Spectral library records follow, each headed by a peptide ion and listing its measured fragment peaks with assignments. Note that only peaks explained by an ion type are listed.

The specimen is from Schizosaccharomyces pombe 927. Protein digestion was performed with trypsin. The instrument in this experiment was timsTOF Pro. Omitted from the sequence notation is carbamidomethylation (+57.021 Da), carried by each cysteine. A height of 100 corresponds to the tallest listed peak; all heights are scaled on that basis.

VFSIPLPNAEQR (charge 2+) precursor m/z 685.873
[219.147, 6] (a2),
[316.164, 18] (b3-18),
[334.173, 16] (b3),
[357.680, 7] (y6^2),
[429.247, 4] (b4-18),
[432.221, 3] (y3),
[462.745, 8] (y8^2),
[503.257, 4] (y4),
[714.356, 34] (y6),
[827.436, 9] (y7),
[924.490, 100] (y8),
[1124.607, 4] (y10)
Confidence: very strong, 99%

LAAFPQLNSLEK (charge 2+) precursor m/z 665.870
[256.164, 87] (b3),
[456.242, 21] (y8-17^2),
[464.759, 51] (y8^2),
[476.272, 40] (y4),
[529.775, 18] (y9-17^2),
[538.289, 34] (y9^2),
[703.401, 30] (y6),
[910.505, 21] (y8-18),
[928.509, 100] (y8),
[1075.573, 16] (y9),
[1146.614, 60] (y10),
[1217.638, 16] (y11)
Confidence: very strong, 99%

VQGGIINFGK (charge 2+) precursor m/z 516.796
[319.139, 6] (int NFG),
[342.174, 12] (b4),
[351.200, 50] (y3),
[375.201, 8] (int INF),
[448.222, 47] (y4-17),
[465.246, 74] (y4),
[561.304, 15] (y5-17),
[578.332, 33] (y5),
[691.412, 18] (y6),
[748.444, 11] (y7),
[805.458, 100] (y8),
[829.445, 7] (b8),
[916.489, 48] (y9-17),
[933.512, 8] (y9)
Confidence: very strong, 99%

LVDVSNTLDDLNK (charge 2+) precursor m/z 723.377
[261.155, 12] (y2),
[303.127, 5] (int SNT),
[328.186, 75] (b3),
[344.143, 5] (int LDD),
[374.241, 13] (y3),
[399.260, 20] (a4),
[427.259, 13] (b4),
[489.266, 20] (y4),
[496.277, 5] (b5-18),
[501.743, 7] (y9-17^2),
[586.285, 4] (y5-18),
[604.295, 31] (y5),
[700.353, 5] (y6-17),
[711.360, 4] (b7-18),
[717.378, 38] (y6),
[729.379, 4] (b7),
[800.413, 4] (y7-18),
[818.430, 38] (y7),
[915.443, 5] (y8-17),
[932.469, 41] (y8),
[1001.497, 5] (y9-18),
[1002.484, 8] (y9-17),
[1003.496, 9] (y9-17 isotope),
[1019.503, 100] (y9),
[1118.565, 22] (y10),
[1233.596, 35] (y11)
Confidence: very strong, 99%

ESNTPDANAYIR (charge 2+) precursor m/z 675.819
[313.117, 12] (b3-18),
[451.263, 5] (y3),
[558.782, 6] (y10-18^2),
[559.258, 10] (y10-17^2),
[636.338, 8] (y5),
[666.809, 10] (p-18^2),
[707.385, 20] (y6),
[822.415, 13] (y7),
[919.462, 100] (y8),
[1020.516, 8] (y9)
Confidence: very strong, 99%